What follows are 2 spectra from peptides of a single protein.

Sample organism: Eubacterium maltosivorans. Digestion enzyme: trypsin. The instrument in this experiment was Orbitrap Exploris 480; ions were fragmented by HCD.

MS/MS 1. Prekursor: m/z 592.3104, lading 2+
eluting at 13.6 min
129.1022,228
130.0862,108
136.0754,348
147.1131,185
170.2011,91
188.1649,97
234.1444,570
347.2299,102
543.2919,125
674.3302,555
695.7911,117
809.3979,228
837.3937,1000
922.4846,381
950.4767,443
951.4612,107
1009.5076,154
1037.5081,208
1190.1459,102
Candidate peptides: {"TRDVAMYISK": 0.99}
Identified fragments: y1-H2O = 129.1022 | y1-NH3 = 130.0862 | imm Y = 136.0754 | y1 = 147.1131 | y2 = 234.1444 | y3 = 347.2299 | b5 = 543.2919 | b6 = 674.3302 | a7 = 809.3979 | b7 = 837.3937 | a8 = 922.4846 | b8 = 950.4767 | b9 = 1037.5081

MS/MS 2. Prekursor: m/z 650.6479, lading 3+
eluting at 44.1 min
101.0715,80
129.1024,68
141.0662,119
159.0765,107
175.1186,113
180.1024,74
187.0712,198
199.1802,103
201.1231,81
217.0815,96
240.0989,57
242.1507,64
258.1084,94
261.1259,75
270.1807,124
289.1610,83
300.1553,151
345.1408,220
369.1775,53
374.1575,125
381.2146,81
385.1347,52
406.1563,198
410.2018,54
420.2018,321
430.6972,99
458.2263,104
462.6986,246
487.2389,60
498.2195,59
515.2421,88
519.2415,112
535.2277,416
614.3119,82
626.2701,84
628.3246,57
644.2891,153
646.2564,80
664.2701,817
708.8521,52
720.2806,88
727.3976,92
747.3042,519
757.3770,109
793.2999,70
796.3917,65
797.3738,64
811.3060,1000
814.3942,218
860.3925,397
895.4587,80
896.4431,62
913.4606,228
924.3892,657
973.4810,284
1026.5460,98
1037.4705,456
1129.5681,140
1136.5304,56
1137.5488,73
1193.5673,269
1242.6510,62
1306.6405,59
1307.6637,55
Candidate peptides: {"ADLSEQLGVLLM[Oxidation]EDMNR": 0.99}
Identified fragments: imm Q = 101.0715 | a2 = 159.0765 | y1 = 175.1186 | b2 = 187.0712 | internal LS = 201.1231 | internal SE = 217.0815 | internal EQ-H2O = 240.0989 | internal QL = 242.1507 | internal EQ = 258.1084 | internal LM[Oxidation] = 261.1259 | internal LGV = 270.1807 | y2 = 289.1610 | b3 = 300.1553 | internal SEQ = 345.1408 | b4-H2O = 369.1775 | y6-CH4SO²⁺ = 374.1575 | y6²⁺ = 406.1563 | y3 = 420.2018 | y7-CH4SO²⁺ = 430.6972 | internal LSEQ = 458.2263 | y7²⁺ = 462.6986 | y8-CH4SO²⁺ = 487.2389 | b5-H2O = 498.2195 | y8²⁺ = 519.2415 | y4 = 535.2277 | b6 = 644.2891 | y5-H2O = 646.2564 | y5 = 664.2701 | y12-H2O²⁺ = 708.8521 | y6-CH4SO = 747.3042 | b7 = 757.3770 | y6-H2O = 793.2999 | b8-NH3 = 797.3738 | y6 = 811.3060 | b8 = 814.3942 | y7-CH4SO = 860.3925 | b9-H2O = 895.4587 | b9-NH3 = 896.4431 | b9 = 913.4606 | y7 = 924.3892 | y8-CH4SO = 973.4810 | b10 = 1026.5460 | y8 = 1037.4705 | y10-CH4SO = 1129.5681 | y10 = 1193.5673 | y11-CH4SO = 1242.6510 | y11 = 1306.6405

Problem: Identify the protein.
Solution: Glutamate decarboxylase (CPZ25_017700, A0A4P9CDW7).

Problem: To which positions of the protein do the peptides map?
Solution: TRDVAMYISK (350-359), ADLSEQLGVLLMEDMNR (428-444).

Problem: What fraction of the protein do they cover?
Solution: They cover 6% of the protein, 27 of its 472 residues.